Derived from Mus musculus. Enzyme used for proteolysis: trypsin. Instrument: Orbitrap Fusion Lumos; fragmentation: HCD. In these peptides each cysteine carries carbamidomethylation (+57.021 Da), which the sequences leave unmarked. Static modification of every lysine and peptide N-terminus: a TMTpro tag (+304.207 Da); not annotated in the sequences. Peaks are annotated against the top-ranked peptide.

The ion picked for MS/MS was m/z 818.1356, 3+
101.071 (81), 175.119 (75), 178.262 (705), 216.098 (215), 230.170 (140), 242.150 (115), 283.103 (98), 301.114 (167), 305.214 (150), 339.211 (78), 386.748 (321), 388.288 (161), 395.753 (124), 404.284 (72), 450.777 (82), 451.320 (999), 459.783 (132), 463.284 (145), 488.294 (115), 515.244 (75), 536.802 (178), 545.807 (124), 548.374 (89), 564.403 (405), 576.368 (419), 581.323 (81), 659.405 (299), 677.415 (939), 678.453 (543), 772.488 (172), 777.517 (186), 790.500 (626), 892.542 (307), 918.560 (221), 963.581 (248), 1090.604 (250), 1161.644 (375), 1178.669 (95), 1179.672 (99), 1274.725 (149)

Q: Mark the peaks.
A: y1 at 451.320; b4 at 677.415; b5 at 790.500; y3 at 678.453; b3 at 576.368; y2 at 564.403; b9 at 1161.644; y5 at 892.542; b4-H2O at 659.405; b8 at 1090.604; y6 at 963.581; b6 at 918.560; internal-SQ at 216.098; y4 at 777.517; b5-H2O at 772.488; internal-QGD at 301.114; tag ion at 305.214; b10 at 1274.725; b2 at 463.284; internal-LQ at 242.150; y8 iso1 at 1179.672; y8 at 1178.669; a3 at 548.374; imm. Q at 101.071; y8-NH3^2 at 581.323

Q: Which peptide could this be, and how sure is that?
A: GTLTLQGDALSQADVNLK
How sure: 0.99

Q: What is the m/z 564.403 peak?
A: The annotation at m/z 564.403 is y2, which stands for the last 2 residues (LK), charge 1+.

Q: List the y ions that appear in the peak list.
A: y1, y2, y3, y4, y5, y6 and y8.